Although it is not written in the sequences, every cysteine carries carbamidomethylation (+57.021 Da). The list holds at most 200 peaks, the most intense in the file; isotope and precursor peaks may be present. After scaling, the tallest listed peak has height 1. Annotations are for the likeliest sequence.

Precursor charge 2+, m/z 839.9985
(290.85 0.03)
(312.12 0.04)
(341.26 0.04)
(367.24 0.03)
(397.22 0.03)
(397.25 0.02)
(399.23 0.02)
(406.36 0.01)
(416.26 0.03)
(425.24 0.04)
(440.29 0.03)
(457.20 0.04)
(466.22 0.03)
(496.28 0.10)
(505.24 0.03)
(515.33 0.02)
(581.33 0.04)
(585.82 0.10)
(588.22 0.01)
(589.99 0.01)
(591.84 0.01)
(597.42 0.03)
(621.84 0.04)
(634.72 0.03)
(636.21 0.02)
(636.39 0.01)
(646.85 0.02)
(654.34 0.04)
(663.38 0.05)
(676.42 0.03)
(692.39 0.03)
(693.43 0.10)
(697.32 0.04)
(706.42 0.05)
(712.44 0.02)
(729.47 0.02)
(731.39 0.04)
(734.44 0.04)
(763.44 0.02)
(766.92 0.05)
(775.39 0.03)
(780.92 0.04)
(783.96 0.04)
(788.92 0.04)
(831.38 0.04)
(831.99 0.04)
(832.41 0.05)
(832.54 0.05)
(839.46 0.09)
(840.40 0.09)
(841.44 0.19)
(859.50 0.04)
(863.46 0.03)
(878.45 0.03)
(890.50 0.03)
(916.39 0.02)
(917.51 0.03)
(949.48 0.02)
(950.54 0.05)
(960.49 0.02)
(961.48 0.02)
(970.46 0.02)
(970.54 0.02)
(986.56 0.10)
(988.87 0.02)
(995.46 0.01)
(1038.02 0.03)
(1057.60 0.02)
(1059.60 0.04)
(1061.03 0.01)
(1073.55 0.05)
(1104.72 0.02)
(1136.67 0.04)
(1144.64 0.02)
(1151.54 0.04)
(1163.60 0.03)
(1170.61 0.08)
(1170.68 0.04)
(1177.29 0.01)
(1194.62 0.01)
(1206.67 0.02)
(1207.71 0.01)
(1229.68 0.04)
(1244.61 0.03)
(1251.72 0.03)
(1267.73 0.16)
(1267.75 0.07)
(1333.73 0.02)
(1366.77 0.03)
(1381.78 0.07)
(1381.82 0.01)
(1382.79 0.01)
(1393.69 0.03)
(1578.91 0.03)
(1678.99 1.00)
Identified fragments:
416.26  y3
515.33  y4
729.47  y5
986.56  y7
1057.60  y8
1170.68  y9
1267.73  y10
1381.78  y11
693.43  b7
950.54  b9
712.44  y5-NH3
1678.99  parent
1382.79  y11 iso1
First choice: LALNPLAQEK[hydroxyisobutyryl]VLQR (0.90)
Modifications: hydroxyisobutyrylation on K10
Elemental formula: C75H131N21O22
Theoretical neutral mass: 1677.9778 Da
Mass error: +2.8 ppm
Matched intensity: 36%
Protein match: 2',5'-phosphodiesterase 12 (Pde12, Q3TIU4)
Species: Mus musculus
Neutral mass: 1677.982 Da
Order not shown by the fragments: L1-L3, Q8-E9, L12-R14

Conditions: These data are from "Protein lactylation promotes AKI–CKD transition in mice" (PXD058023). Sample source (organism): Mus musculus. Sample conditions: material: kidney. Digestion enzyme: trypsin. Instrument: timsTOF Pro. Fragments with a clear isotope pattern were recalculated as singly charged ions.